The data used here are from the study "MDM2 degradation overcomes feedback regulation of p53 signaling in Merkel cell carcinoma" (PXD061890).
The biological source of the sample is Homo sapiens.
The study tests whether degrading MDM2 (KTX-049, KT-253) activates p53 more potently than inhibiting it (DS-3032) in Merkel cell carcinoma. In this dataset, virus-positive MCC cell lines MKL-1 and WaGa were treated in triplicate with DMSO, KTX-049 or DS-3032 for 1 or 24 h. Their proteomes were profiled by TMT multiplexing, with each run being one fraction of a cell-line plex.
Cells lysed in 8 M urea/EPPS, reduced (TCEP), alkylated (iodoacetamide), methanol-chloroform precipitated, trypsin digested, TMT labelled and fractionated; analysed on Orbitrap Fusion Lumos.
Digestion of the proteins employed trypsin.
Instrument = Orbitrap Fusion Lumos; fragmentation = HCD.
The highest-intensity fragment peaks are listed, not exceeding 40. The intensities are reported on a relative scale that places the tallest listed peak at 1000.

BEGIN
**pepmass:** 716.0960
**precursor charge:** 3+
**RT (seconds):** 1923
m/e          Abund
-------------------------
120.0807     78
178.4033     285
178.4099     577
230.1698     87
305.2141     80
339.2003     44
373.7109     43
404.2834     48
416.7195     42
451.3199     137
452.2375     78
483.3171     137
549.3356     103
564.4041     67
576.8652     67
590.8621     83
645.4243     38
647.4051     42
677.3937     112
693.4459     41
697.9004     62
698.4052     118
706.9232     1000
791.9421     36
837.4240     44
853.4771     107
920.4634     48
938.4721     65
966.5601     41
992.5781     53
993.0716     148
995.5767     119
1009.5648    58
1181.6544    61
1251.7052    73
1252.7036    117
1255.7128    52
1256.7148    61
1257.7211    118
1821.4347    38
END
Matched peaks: y1 at 451.3199; y2 at 564.4041; y3 at 693.4459; y4 at 853.4771; y5 at 966.5601; y7 at 1181.6544; b3^2+ at 483.3171; b5^2+ at 590.8621; b6^2+ at 647.4051; b8^2+ at 791.9421; cleaved tag at 305.2141
Suggested sequence: [TMTpro]-K[TMTpro]LDSQIC[Carbamidomethyl]ELK[TMTpro] (confidence 0.99)
Modifications: a TMTpro tag on the N-terminus, a TMTpro tag on K1, carbamidomethylation on C7 and a TMTpro tag on K10
Formula: C76[13C]21H167N17[15N]6O27S
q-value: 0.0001
Source protein: Cerebral dopamine neurotrophic factor (CDNF, Q49AH0)
Residues: 118-127
Taxon: Homo sapiens
Measured neutral mass: 2145.266 Da